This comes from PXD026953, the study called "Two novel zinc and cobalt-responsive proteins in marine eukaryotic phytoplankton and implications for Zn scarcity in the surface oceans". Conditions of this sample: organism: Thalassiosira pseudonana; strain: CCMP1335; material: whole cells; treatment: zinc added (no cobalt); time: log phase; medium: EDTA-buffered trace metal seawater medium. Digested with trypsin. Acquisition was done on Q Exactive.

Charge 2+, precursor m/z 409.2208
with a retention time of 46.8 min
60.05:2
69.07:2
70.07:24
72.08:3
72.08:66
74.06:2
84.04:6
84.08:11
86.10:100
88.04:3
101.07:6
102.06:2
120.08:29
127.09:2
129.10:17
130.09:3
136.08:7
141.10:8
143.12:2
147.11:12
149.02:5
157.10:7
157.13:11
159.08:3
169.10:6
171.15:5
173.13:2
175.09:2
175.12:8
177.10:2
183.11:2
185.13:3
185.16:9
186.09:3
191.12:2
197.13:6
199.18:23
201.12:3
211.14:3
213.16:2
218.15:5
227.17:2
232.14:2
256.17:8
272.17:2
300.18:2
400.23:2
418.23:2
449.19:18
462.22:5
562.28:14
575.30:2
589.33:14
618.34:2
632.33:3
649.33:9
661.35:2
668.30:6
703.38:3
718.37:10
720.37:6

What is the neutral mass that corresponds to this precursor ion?
Using (m/z − 1.00728) × 2, the mass is 816.427 Da.

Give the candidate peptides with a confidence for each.
VGVIGC[Carbamidomethyl]GR
Assignment confidence: almost certain
Competing matches: none close

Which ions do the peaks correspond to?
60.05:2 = unknown
69.07:2 = unknown
70.07:24 = unknown
72.08:3 = unknown
72.08:66 = imm V
74.06:2 = unknown
84.04:6 = unknown
84.08:11 = unknown
86.10:100 = imm L/I
88.04:3 = unknown
101.07:6 = unknown
102.06:2 = unknown
120.08:29 = unknown
127.09:2 = unknown
129.10:17 = a2
130.09:3 = unknown
136.08:7 = unknown
141.10:8 = unknown
143.12:2 = unknown
147.11:12 = unknown
149.02:5 = unknown
157.10:7 = b2
157.13:11 = unknown
159.08:3 = unknown
169.10:6 = unknown
171.15:5 = unknown
173.13:2 = unknown
175.09:2 = unknown
175.12:8 = y1
177.10:2 = unknown
183.11:2 = unknown
185.13:3 = unknown
185.16:9 = VI-CO internal
186.09:3 = unknown
191.12:2 = unknown
197.13:6 = unknown
199.18:23 = unknown
201.12:3 = unknown
211.14:3 = unknown
213.16:2 = VI internal
218.15:5 = unknown
227.17:2 = unknown
232.14:2 = y2
256.17:8 = b3
272.17:2 = unknown
300.18:2 = unknown
400.23:2 = unknown
418.23:2 = unknown
449.19:18 = y4
462.22:5 = unknown
562.28:14 = y5
575.30:2 = unknown
589.33:14 = unknown
618.34:2 = unknown
632.33:3 = unknown
649.33:9 = unknown
661.35:2 = y6
668.30:6 = unknown
703.38:3 = unknown
718.37:10 = y7
720.37:6 = unknown

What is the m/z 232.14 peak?
What appears at m/z 232.14 is y2, namely the last 2 residues (GR), charge 1+.

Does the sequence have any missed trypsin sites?
Missed cleavages: none.

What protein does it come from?
Oxidoreductase (THAPSDRAFT_1049, B8BT70, Thalassiosira pseudonana), residues 48 to 55; it is shared, with other genes numbering 2.